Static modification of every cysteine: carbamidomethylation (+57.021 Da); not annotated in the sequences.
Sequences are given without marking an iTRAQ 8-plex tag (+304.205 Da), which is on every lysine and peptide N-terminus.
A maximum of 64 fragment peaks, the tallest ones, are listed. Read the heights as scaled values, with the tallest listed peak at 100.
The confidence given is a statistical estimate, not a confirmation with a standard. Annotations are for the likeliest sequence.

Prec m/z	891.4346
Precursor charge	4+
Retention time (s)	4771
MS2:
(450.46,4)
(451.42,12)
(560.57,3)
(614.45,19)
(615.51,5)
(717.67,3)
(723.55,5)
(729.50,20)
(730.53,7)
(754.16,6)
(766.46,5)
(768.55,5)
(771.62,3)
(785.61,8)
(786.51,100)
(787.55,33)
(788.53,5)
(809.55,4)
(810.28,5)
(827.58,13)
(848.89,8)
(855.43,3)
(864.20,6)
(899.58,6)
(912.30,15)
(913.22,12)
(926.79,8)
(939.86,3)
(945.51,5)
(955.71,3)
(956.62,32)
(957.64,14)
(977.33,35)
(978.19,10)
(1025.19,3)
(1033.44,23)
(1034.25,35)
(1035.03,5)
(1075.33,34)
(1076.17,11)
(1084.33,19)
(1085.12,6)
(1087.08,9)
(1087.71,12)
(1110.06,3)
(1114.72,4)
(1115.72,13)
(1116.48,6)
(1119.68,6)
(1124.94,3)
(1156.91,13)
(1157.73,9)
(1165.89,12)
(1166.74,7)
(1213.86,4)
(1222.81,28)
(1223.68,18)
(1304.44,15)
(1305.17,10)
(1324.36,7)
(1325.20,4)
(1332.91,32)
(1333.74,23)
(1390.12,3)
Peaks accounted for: y1 = 451.42, y2 = 614.45, y3 = 729.50, y4 = 786.51, y5 = 899.58, y5^2+ = 450.46, y6 = 956.62, y7 = 1119.68, y7^2+ = 560.57, y14^2+ = 955.71, b12^2+ = 827.58, b15^2+ = 977.33, b16^2+ = 1033.44, b17^2+ = 1084.33, b18^2+ = 1165.89, b19^2+ = 1222.81, b20^2+ = 1304.44, b21^2+ = 1332.91, y4-18 = 768.55, b17-18^2+ = 1075.33, b18-18^2+ = 1156.91, y2 isotope = 615.51, y3 isotope = 730.53, y4 isotope = 787.55, y6 isotope = 957.64
Suggested sequence: TM[+15.9949]VGFGPEDDHFVAELTYNYGIGDYK
Probability correct: 99%
Competing matches: none found
Calculated mass: 3561.7224 Da | Precursor error: -3.7 ppm | Intensity explained: 61% | Bonds covered: 12 of 25 | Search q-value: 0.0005 | Protein: Glyoxalase domain-containing protein 4 (Glod4, Q5I0D1) | Position in protein: 56-81 | Precursor neutral mass: 3561.709 Da

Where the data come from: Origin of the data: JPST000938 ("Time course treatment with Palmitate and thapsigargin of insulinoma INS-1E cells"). This sample is of Rattus rattus origin. Conditions of this sample: material: INS-1E insulinoma cells; strain: INS-1E. Proteolysis: trypsin. Fragment spectra were generated by CID and measured on LTQ Orbitrap Velos. Expect fragment mass errors of up to 0.5 m/z.